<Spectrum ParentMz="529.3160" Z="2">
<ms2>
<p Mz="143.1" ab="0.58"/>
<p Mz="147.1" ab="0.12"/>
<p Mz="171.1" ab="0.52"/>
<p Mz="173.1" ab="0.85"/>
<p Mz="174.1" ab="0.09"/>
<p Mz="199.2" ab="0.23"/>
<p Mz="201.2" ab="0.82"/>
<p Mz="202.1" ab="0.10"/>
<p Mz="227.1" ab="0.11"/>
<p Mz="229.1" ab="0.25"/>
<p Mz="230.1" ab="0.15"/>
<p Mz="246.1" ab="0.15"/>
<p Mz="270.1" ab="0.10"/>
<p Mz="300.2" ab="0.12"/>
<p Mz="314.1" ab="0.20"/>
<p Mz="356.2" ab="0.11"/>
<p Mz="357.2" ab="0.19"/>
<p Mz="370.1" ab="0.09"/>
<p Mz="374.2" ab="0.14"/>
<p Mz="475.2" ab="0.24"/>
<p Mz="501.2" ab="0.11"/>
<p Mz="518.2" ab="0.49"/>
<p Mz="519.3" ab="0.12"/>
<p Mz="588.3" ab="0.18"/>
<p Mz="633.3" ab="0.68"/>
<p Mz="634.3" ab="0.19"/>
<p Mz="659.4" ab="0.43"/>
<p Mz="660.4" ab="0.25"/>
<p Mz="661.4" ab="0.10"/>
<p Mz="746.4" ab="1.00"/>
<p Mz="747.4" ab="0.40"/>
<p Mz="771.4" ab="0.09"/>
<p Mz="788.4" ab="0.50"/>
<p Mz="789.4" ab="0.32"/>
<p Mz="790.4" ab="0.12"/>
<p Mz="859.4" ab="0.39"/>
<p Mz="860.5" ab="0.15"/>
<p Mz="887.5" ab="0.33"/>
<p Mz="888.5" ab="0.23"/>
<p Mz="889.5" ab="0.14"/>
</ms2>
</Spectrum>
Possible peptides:
1. AVVEALTQVK	0.99
Mods: none
Molecular formula: C47H84N12O15
Calculated mass: 1056.6179 Da
Precursor error: -0.4 ppm
Matched intensity: 40%
Bonds covered: 8 of 9
Observed mass: 1056.617 Da
Ions assigned: 143.1 = a2; 171.1 = b2; 788.4 = y7; 659.4 = y6; 887.5 = y8; 789.4 = y7 13C; 229.1 = y2-NH3; 475.2 = y4; 888.5 = y8 13C; 357.2 = y3-NH3; 588.3 = y5; 246.1 = y2; 374.2 = y3; 147.1 = y1; 356.2 = y3-H2O; 270.1 = b3; 771.4 = y7-NH3

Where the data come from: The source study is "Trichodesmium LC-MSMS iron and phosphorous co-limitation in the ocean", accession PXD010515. In terms of species, the sample is from Trichodesmium erythraeum IMS101. The sample: strain: IMS101. The proteins had been digested by trypsin. The data come from Orbitrap Fusion. The fragment scans are low resolution (about ±0.5 m/z).